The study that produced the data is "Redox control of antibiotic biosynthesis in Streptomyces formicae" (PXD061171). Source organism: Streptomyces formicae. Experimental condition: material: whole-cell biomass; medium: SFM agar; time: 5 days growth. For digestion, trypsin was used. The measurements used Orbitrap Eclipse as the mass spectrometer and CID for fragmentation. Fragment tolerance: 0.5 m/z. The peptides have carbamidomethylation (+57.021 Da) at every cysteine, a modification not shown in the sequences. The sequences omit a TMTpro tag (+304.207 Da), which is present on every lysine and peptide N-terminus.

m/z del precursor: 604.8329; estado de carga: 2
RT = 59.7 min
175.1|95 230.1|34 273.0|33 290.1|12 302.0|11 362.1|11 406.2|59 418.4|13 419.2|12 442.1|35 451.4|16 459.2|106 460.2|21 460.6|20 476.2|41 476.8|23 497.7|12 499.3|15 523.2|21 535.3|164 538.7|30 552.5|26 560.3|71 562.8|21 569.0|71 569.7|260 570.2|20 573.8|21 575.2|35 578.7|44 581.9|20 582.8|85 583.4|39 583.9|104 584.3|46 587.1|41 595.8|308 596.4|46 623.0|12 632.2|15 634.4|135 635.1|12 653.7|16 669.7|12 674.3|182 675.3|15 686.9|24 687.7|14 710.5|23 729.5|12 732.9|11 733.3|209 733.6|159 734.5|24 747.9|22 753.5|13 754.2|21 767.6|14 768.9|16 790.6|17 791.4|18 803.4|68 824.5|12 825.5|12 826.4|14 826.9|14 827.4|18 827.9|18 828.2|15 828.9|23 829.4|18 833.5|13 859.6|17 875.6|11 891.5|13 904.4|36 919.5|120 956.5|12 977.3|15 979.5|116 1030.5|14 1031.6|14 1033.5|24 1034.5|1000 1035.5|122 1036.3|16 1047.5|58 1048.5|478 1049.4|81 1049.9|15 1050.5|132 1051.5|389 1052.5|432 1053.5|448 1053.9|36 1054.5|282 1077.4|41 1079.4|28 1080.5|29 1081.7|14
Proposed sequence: TEVVWDR
Match confidence: confident
Next best: nothing close
Modified residues: only the fixed ones; Calculated monoisotopic mass: 1207.6522 Da; Precursor mass error: -0.8 ppm; Stretches of unproven order: none
Peak labels:
b_6	1034.5
prec-H2O 2+	595.8
b_4	733.3
y_5	674.3
b_2	535.3
b_3	634.4
b_6 isotope	1035.5
b_5	919.5
y_3-NH3	459.2
y_1	175.1
y_6	803.4
b_1	406.2
y_3	476.2
y_4	575.2
y_2-NH3	273.0
y_3-NH3 isotope	460.2
y_5 isotope	675.3